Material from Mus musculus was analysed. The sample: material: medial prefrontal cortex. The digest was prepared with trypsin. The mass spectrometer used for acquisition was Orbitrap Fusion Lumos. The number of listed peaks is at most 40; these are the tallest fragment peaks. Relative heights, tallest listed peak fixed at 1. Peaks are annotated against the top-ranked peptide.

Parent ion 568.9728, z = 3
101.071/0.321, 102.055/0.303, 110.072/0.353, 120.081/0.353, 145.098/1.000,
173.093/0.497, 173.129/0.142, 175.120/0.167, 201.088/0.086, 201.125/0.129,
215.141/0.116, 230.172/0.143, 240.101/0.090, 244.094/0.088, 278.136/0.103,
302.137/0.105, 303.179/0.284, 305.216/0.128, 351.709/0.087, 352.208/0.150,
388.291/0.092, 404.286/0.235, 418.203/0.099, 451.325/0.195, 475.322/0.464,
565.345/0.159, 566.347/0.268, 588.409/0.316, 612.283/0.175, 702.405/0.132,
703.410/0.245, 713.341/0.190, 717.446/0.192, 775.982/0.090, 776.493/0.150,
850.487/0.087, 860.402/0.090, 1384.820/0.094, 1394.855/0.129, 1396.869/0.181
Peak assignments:
175.120  y1 +R
303.179  y3 +GA
418.203  y4 +D
278.136  y5++ +H
612.283  y6 +G
713.341  y7 +T
860.402  y8 +F
404.286  b1 +[+304.2071]-V
475.322  b2 +A
588.409  b3 +L
717.446  b4 +E
244.094  internal DGA
101.071  imm(Q)
102.055  imm(E)
110.072  imm(H)
120.081  imm(F)
305.216  intact tag
Sequence: [+304.2071]-VALEQFTGHDGAR, 99%
Mods: a TMTpro tag on the N-terminus; Monoisotopic mass: 1703.8916 Da; Cleavages seen: 11 of 12; Protein: Tectonin beta-propeller repeat-containing protein 1 (Tecpr1, Q80VP0); Residues: 636-648; Neutral mass: 1703.897 Da; Order not fixed by the main ion series: G11-A12